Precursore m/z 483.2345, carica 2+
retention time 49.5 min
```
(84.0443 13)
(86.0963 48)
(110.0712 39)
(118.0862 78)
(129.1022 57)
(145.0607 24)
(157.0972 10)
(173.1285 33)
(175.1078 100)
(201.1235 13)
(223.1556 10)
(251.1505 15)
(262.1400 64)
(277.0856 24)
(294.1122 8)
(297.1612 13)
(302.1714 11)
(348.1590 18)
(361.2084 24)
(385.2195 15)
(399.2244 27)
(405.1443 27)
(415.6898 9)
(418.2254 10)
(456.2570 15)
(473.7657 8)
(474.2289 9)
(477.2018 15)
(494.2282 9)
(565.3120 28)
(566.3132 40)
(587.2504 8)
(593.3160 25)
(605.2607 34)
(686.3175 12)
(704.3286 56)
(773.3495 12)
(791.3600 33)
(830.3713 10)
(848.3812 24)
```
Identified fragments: Imm-E-H2O = 84.0443, Imm-L/I = 86.0963, y1 = 118.0862, internal SG = 145.0607, y2-H2O = 157.0972, a2 = 173.1285, y2 = 175.1078, b2 = 201.1235, y3 = 262.1400, internal M[+15.9949]E = 277.0856, b3 = 348.1590, y4 = 361.2084, internal M[+15.9949]EQ = 405.1443, p-H2O++ = 474.2289, b4 = 477.2018, b5-H2O = 587.2504, b5 = 605.2607, b6-H2O = 686.3175, b6 = 704.3286, b7-H2O = 773.3495, b7 = 791.3600, b8-H2O = 830.3713, b8 = 848.3812
Top hit: SLM[+15.9949]EQVSGV [firm, 99%]
Modifications: oxidation on M3 | Calculated mass: 964.4535 Da | Share of listed intensity explained: 67% | Source protein: Insulin receptor substrate 2 (IRS2, Q9Y4H2) | Protein positions: 1109-1117

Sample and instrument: Source species: Homo sapiens. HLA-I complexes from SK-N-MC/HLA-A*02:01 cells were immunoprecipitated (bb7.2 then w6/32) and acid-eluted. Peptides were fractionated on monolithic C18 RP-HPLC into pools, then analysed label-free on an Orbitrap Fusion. Experimental condition: run type: fraction series; strain: SK-N-MC expressing HLA-A*02:01; material: cells; health: Ewing sarcoma; treatment: interferon gamma; dose: 100 IU/mL; time: 24 h; extract: HLA class I peptides (bb7.2 immunoprecipitation); fraction: 9. The analysis was done without digesting the sample with a protease. Instrument: Orbitrap Fusion, HCD.